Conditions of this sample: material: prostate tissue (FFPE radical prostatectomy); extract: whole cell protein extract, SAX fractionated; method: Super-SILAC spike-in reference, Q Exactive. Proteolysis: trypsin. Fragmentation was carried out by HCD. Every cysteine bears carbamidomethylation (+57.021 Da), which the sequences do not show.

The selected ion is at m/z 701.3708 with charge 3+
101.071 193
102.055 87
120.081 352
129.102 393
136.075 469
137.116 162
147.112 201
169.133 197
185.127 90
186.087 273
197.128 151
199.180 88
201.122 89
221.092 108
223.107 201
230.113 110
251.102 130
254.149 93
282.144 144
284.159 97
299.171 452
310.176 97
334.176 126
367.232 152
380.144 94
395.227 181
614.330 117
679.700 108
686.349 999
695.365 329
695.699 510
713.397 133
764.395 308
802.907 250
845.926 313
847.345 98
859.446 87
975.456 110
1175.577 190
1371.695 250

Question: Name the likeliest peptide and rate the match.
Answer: QGLLYGVPVSLKECFTYK
ID confidence: 99%
Also possible: none in contention

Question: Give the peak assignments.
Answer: 101.071 = a1+, 102.055 = imm. E, 120.081 = imm. F, 129.102 = y1-H2O+, 136.075 = imm. Y, 147.112 = y1+, 169.133 = internal VP-CO, 186.087 = b2+, 197.128 = internal VP, 201.122 = internal SL, 221.092 = internal YG, 254.149 = internal GVP, 282.144 = b3-NH3+, 284.159 = internal PVS, 299.171 = b3+, 310.176 = y2+, 334.176 = internal LYG, 395.227 = b4-NH3+, 614.330 = b6-H2O+, 686.349 = y11++, 695.365 = p-H2O+++, 695.699 = p-NH3+++, 713.397 = b7-H2O+, 764.395 = y13++, 845.926 = y14++, 975.456 = y7+, 1175.577 = y9+, 1371.695 = y11+

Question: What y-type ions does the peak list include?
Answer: y1, y2, y7, y9, y11, y13 and y14.

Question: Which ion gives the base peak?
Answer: The peak at m/z 686.349 is y11++: the last 11 residues (PVSLKECFTYK), charge 2+.

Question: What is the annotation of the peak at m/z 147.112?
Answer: The ion observed at m/z 147.112 is y1+. It represents the last residue (K), charge 1+.

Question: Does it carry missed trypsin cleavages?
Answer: After K12; 1 in total.